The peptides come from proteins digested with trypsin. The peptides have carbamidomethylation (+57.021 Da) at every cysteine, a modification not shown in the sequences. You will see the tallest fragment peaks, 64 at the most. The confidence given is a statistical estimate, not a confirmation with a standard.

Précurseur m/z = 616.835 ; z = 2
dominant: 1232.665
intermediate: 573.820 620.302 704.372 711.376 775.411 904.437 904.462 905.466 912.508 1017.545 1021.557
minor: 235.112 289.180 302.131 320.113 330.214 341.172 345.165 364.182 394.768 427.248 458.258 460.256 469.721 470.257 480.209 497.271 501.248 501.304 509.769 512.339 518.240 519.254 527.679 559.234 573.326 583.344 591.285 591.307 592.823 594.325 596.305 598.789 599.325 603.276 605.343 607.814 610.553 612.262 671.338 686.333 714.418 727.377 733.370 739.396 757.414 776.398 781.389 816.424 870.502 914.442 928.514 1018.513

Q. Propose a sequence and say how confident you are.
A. SKIEALLDESK - near certain, 99%

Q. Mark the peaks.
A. 1232.665 [precursor], 775.411 [y7], 1017.545 [y9], 904.462 [y8], 704.372 [y6], 870.502 [b8], 458.258 [b4], 573.326 [y10^2+], 591.307 [y5], 757.414 [y7-H2O]